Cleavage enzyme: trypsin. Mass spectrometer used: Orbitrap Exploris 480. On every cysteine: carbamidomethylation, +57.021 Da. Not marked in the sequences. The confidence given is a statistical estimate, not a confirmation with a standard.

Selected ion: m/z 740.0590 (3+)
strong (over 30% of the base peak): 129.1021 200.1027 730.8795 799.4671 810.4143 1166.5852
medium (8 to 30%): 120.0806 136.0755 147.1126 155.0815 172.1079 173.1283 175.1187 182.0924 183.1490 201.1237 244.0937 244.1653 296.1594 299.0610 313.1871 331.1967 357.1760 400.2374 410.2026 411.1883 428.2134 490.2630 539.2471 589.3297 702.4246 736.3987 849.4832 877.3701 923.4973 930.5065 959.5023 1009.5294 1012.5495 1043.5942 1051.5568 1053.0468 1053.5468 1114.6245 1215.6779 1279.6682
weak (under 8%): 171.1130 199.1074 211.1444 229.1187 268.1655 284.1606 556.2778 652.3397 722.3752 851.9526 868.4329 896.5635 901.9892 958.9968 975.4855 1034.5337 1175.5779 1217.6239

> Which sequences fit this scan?
ISTN[Deamidated]VEETKTALMPIVESVR
Est. probability: 85%

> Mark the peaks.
{"175.1187": "y1", "490.2630": "y4", "589.3297": "y5", "799.4671": "y7", "400.2374": "y7^2", "930.5065": "y8", "1043.5942": "y9", "1114.6245": "y10", "1215.6779": "y11", "851.9526": "y15^2", "958.9968": "y17^2", "1009.5294": "y18^2", "1053.0468": "y19^2", "201.1237": "b2", "1175.5779": "b11", "172.1079": "y3-H2O^2", "284.1606": "b3-H2O", "173.1283": "a2", "313.1871": "internal TKT-H2O", "331.1967": "internal TKT", "959.5023": "y17^2+i", "1053.5468": "y19^2+i"}

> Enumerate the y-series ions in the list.
y1, y4, y5, y7, y8, y9, y10, y11, y15, y17, y18 and y19.

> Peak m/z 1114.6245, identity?
At m/z 1114.6245: y10, corresponding to the last 10 residues (ALMPIVESVR), charge 1+.

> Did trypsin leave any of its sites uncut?
missed=1; after K9.